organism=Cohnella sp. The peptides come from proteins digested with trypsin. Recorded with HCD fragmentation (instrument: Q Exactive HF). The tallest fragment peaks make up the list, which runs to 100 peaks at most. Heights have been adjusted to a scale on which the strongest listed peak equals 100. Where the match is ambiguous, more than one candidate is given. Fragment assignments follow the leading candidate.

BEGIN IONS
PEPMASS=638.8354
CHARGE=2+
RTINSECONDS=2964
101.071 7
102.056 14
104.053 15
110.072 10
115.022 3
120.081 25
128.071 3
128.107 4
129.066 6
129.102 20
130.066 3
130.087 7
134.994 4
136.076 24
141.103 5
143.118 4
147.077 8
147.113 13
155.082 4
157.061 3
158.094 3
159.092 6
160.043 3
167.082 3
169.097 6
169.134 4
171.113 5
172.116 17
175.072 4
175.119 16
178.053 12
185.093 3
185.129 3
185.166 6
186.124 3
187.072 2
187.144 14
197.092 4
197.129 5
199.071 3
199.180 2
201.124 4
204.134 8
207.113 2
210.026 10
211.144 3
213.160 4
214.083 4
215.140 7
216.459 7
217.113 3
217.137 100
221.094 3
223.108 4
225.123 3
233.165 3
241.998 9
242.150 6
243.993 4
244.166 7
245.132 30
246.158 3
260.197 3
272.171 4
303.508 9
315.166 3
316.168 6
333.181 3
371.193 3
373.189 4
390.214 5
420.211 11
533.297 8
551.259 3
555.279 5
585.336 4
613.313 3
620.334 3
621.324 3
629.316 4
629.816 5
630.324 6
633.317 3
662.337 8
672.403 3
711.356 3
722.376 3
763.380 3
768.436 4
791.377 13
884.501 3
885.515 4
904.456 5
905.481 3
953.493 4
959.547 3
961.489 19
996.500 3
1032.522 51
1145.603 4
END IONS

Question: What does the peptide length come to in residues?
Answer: Residues: 12.

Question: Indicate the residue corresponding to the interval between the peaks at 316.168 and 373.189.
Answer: That is a gap of 57.021, so it matches glycine (G) (residue mass 57.021).

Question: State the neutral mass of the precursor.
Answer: Applying (m/z − 1.00728) × 2 yields 1275.656 Da.

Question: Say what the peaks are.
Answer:
147.113 y1 +K
204.134 y2 +G
333.181 y3 +E
420.211 y4 +S
533.297 y5 +I
662.337 y6 +E
791.377 y7 +E
904.456 y8 +L
961.489 y9 +G
1032.522 y10 +A
1145.603 y11 +I
245.132 b2 +MI
316.168 b3 +A
373.189 b4 +G
129.102 y1-H2O
130.087 y1-NH3
186.124 y2-H2O
315.166 y3-H2O
217.137 a2
629.816 parent-H2O++
630.324 parent-NH3++
101.071 internal-AG-CO
129.066 internal-AG
143.118 internal-GL-CO
171.113 internal-GL
185.129 internal-IA
187.072 internal-EG
201.124 internal-IS
242.150 internal-IAG
371.193 internal-AGLE
102.056 E immonium
104.053 M immonium

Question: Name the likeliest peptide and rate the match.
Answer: MIAGLEEISEGK [90%]